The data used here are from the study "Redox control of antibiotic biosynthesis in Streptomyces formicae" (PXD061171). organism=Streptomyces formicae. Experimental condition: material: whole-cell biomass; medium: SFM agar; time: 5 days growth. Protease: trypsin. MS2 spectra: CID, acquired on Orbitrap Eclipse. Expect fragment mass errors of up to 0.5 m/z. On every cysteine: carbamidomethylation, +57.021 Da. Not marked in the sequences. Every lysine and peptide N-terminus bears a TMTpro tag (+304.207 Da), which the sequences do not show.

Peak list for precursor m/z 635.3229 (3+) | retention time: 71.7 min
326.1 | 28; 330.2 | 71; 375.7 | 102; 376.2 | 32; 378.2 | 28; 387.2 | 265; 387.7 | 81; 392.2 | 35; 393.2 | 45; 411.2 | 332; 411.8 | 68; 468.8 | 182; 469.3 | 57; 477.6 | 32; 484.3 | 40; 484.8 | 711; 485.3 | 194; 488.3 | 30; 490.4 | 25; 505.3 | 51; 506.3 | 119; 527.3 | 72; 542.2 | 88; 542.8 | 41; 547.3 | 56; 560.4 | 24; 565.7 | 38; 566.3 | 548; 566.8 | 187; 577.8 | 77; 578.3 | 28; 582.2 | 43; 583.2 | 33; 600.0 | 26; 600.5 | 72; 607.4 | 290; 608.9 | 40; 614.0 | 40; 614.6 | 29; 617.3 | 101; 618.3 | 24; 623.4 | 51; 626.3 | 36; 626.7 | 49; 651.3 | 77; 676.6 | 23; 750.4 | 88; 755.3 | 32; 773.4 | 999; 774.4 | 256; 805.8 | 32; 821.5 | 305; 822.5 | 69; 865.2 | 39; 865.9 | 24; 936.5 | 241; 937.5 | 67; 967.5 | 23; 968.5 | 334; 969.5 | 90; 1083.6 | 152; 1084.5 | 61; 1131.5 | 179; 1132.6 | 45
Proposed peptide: GECVAFYPEGTLTR 99%
Mods: only the fixed ones | Formula: C78[13C]7H131N19[15N]2O26S | Theoretical neutral mass: 1902.9470 Da | Precursor mass error: -0.1 ppm | Matched intensity: 70% | Bonds covered: 7 of 13 | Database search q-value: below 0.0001 | Stretches of unproven order: G1-C3, P8-E9, T11-R14
Fragment ions:
326.1 | 28 "unknown"; 330.2 | 71 "unknown"; 375.7 | 102 "b4^2"; 376.2 | 32 "unknown"; 378.2 | 28 "unknown"; 387.2 | 265 "y7^2"; 387.7 | 81 "unknown"; 392.2 | 35 "unknown"; 393.2 | 45 "unknown"; 411.2 | 332 "b5^2"; 411.8 | 68 "unknown"; 468.8 | 182 "y8^2"; 469.3 | 57 "unknown"; 477.6 | 32 "unknown"; 484.3 | 40 "unknown"; 484.8 | 711 "b6^2"; 485.3 | 194 "unknown"; 488.3 | 30 "unknown"; 490.4 | 25 "y4"; 505.3 | 51 "unknown"; 506.3 | 119 "unknown"; 527.3 | 72 "unknown"; 542.2 | 88 "y9^2"; 542.8 | 41 "unknown"; 547.3 | 56 "y5"; 560.4 | 24 "unknown"; 565.7 | 38 "unknown"; 566.3 | 548 "b7^2"; 566.8 | 187 "unknown"; 577.8 | 77 "y10^2"; 578.3 | 28 "unknown"; 582.2 | 43 "unknown"; 583.2 | 33 "unknown"; 600.0 | 26 "unknown"; 600.5 | 72 "unknown"; 607.4 | 290 "unknown"; 608.9 | 40 "unknown"; 614.0 | 40 "unknown"; 614.6 | 29 "unknown"; 617.3 | 101 "unknown"; 618.3 | 24 "unknown"; 623.4 | 51 "unknown"; 626.3 | 36 "unknown"; 626.7 | 49 "unknown"; 651.3 | 77 "b3"; 676.6 | 23 "unknown"; 750.4 | 88 "b4"; 755.3 | 32 "unknown"; 773.4 | 999 "y7"; 774.4 | 256 "y7 13C"; 805.8 | 32 "unknown"; 821.5 | 305 "b5"; 822.5 | 69 "b5 13C"; 865.2 | 39 "unknown"; 865.9 | 24 "unknown"; 936.5 | 241 "y8"; 937.5 | 67 "y8 13C"; 967.5 | 23 "unknown"; 968.5 | 334 "b6"; 969.5 | 90 "b6 13C"; 1083.6 | 152 "y9"; 1084.5 | 61 "y9 13C"; 1131.5 | 179 "b7"; 1132.6 | 45 "b7 13C"